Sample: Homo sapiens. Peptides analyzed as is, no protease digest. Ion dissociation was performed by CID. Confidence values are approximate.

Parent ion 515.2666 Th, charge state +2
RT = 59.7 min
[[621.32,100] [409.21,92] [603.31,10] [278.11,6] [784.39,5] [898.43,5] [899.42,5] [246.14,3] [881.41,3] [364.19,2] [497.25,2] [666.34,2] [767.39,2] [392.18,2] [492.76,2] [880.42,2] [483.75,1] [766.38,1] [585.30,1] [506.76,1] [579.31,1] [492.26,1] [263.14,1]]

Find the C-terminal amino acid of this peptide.
Leucine or isoleucine [L/I].

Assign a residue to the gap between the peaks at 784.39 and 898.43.
For a gap of 114.04, the match is asparagine (N), with residue mass 114.04.

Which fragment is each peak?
[(246.14, "y(2)"), (263.14, "b(2)"), (278.11, "int YN"), (364.19, "b(3)"), (392.18, "y(3)-NH3"), (409.21, "y(3)"), (579.31, "y(5)"), (603.31, "b(6)-H2O"), (621.32, "b(6)"), (666.34, "y(6)"), (766.38, "b(7)-H2O"), (767.39, "y(7)"), (784.39, "b(7)"), (880.42, "b(8)-H2O"), (881.41, "b(8)-NH3"), (898.43, "b(8)")]

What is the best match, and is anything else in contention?
VYTSGIYNI (0.99)

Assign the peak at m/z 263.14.
The signal at m/z 263.14 is annotated b(2): the first 2 residues (VY), charge 1+.

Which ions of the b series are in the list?
b2, b3, b6, b7 and b8.